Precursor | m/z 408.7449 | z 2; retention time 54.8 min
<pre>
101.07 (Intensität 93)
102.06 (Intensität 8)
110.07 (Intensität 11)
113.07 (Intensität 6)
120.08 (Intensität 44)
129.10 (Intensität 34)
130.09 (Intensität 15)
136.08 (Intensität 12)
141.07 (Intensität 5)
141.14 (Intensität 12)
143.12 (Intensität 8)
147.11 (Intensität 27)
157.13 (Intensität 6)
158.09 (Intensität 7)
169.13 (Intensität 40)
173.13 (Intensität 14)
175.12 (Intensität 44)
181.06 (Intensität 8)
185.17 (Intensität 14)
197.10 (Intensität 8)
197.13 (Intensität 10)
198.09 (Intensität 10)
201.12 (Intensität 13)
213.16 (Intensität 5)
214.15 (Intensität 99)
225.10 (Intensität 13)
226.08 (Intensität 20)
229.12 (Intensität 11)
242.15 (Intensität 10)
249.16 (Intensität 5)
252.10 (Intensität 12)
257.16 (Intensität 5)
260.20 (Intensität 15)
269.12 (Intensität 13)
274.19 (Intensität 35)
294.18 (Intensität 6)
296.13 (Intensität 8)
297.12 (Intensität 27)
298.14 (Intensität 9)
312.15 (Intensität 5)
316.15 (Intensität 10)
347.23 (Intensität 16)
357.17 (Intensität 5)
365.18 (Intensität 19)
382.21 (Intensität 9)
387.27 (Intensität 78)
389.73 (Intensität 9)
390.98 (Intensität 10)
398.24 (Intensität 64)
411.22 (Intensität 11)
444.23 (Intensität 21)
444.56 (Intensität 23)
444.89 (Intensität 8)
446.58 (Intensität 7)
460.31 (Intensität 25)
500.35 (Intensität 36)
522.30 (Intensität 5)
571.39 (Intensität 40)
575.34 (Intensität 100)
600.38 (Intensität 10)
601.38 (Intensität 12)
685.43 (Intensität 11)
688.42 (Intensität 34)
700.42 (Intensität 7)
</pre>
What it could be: {"(+57.02)-ALDLSLK": "strong, 85%"}
Chemical formula: C36H65N9O12
Matched intensity: 37%
Backbone bonds with an ion: 6 of 6
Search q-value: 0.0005
Measured neutral mass: 815.475 Da
Order taken from the database: none
Fragment assignments: 147.11 is y_1 | 260.20 is y_2 | 347.23 is y_3 | 460.31 is y_4 | 575.34 is y_5 | 688.42 is y_6 | 242.15 is b_2 | 357.17 is b_3 | 129.10 is y_1-H2O | 130.09 is y_1-NH3 | 101.07 is a_1 | 214.15 is a_2 | 316.15 is internal-DLS

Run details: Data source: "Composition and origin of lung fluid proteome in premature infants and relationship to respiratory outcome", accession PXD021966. This one is from Homo sapiens. Sample conditions: material: blood plasma; clinical group: intubated premature infant with lung injury. The peptides result from digestion with trypsin. MS instrument: Q Exactive | fragmentation: HCD.